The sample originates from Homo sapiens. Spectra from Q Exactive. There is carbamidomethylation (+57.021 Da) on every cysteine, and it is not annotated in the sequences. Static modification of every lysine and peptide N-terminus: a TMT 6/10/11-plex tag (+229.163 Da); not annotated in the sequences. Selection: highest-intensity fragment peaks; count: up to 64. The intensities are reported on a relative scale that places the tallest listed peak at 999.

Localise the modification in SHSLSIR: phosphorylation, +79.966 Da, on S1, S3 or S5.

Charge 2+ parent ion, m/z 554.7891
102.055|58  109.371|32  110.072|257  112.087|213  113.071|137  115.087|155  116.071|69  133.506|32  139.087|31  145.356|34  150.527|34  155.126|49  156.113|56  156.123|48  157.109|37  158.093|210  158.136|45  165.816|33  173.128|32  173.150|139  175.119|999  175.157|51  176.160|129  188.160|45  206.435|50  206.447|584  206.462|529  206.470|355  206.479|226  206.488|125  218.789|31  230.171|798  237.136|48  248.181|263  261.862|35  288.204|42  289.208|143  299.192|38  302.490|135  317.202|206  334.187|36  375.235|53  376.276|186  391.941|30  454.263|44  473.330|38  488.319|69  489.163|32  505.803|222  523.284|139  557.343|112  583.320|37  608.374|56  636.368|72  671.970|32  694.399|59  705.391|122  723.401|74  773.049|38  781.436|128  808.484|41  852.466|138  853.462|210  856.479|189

Agreement with b1 at 317.202 and b2 at 454.263 is found for S3 but not for S1. Modification at S3 explains y3 at 375.235 and y4 at 488.319; modification at S5 does not. It sits on S3: SHS[Phospho]LSIR.

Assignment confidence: 99%
Matched peaks: 110.07 (immonium H); 112.09 (immonium R-NH3); 157.11 (y1-H2O); 158.09 (y1-NH3); 175.12 (y1); 230.17 (tag ion); 288.20 (y2); 289.21 (a1); 317.20 (b1); 375.24 (y3); 454.26 (b2); 488.32 (y4); 505.80 (prec-H3PO4++); 523.28 (b3-H3PO4); 557.34 (y5-H3PO4); 636.37 (b4-H3PO4); 694.40 (y6-H3PO4); 723.40 (b5-H3PO4)